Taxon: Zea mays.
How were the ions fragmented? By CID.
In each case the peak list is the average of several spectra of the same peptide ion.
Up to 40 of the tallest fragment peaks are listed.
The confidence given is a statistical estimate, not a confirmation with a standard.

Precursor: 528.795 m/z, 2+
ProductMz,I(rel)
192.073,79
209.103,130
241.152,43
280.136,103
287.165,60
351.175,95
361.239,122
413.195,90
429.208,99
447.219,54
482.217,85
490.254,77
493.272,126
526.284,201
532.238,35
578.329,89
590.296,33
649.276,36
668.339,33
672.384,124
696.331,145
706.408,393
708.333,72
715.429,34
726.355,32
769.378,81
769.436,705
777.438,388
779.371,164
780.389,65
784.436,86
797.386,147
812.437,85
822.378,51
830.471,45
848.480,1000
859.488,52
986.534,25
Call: AHAAPTFTIK
Estimated probability: 99%
Mods: none | Molecular formula: C49H77N13O13 | Calculated monoisotopic mass: 1055.5764 Da | Bonds covered: 6 of 9
Labelled peaks: y3 (361.24); y6 (706.41); y7 (777.44); y8 (848.48); y9++ (493.27); b2 (209.10); b3 (280.14); b4 (351.18); b7 (696.33); b8 (797.39); y8-H2O (830.47); b8-H2O (779.37); a7 (668.34); PTFT internal (447.22)